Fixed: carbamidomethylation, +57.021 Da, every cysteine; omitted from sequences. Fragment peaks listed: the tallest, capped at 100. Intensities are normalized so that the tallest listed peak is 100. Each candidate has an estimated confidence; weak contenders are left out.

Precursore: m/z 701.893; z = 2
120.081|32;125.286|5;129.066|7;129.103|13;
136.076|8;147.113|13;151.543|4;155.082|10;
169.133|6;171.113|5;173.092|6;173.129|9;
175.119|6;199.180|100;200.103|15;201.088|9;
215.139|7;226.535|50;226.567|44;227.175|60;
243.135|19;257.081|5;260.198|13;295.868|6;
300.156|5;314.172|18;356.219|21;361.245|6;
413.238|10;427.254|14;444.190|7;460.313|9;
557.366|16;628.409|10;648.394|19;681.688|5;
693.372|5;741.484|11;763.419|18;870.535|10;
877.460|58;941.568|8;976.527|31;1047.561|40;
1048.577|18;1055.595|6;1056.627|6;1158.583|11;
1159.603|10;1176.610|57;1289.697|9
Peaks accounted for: 129.10: y(1)-H2O, 147.11: y(1), 171.11: int(AV), 173.09: int(EA-CO), 199.18: a(2), 201.09: int(EA), 215.14: int(LE-CO), 227.18: b(2), 243.14: int(LE), 260.20: y(2), 300.16: int(EAV), 314.17: int(LEA), 356.22: b(3), 413.24: int(LEAV), 427.25: b(4), 460.31: y(4), 648.39: y(6), 693.37: parent-NH3++, 763.42: y(7), 877.46: y(8), 976.53: y(9), 1047.56: y(10), 1158.58: y(11)-H2O, 1176.61: y(11), 1289.70: y(12)
Proposed sequence: ILEAVNDSTSLLK
Estimated probability: 0.99
Other possibilities: n/a
Elemental formula: C61H107N15O22; Backbone bonds with an ion: 10 of 12; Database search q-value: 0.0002; Protein: 2-methylcitrate dehydratase (FOMPIDRAFT_1024908, S8F7X0); Residues: 455-467; Measured neutral mass: 1401.771 Da
Apparently also in the isolation window: AGAFNAEIAPVTIK, charge 2, m/z 701.39; its peaks: 129.07: b(2), 200.10: b(3), 361.25: y(3), 557.37: y(5), 741.48: y(7), 870.54: y(8), 941.57: y(9)

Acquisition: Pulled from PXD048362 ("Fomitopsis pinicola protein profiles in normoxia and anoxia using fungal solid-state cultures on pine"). Material from Fomitopsis pinicola was analysed. Digestion: trypsin. Spectrometer: Orbitrap Exploris 480.